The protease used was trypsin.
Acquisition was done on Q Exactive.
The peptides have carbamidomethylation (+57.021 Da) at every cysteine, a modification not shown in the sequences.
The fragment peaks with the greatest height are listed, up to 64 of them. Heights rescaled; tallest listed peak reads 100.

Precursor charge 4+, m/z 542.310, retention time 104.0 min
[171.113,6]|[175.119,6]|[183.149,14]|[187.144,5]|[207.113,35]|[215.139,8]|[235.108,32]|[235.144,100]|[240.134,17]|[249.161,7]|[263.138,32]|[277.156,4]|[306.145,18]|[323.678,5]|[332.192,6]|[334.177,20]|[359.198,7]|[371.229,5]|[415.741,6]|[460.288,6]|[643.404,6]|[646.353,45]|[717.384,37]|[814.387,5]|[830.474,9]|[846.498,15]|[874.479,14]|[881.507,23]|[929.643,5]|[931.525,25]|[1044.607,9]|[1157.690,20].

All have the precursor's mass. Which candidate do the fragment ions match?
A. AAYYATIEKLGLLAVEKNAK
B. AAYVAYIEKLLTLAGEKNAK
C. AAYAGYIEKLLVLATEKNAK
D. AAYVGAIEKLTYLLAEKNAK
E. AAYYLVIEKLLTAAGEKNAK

AAYVAYIEKLLTLAGEKNAK, option B. Tally of matched b and y ions: 3 for A, 14 for B, 3 for C, 5 for D and 7 for E.

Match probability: 99%
Fragment matches: {"y3": 332.192, "y4": 460.288, "y6": 646.353, "y6 2+": 323.678, "y7": 717.384, "y7 2+": 359.198, "y8": 830.474, "y8 2+": 415.741, "y9": 931.525, "y10": 1044.607, "y11": 1157.690, "y12 2+": 643.404, "y16 2+": 881.507, "b3": 306.145, "int VA": 171.113, "int LT-CO": 187.144, "int AY-CO": 207.113, "int LT": 215.139, "int AY": 235.108, "int YV-CO": 235.144, "int YI-CO": 249.161, "int YV": 263.138, "int YI": 277.156, "int AYV": 334.177, "int IEK": 371.229}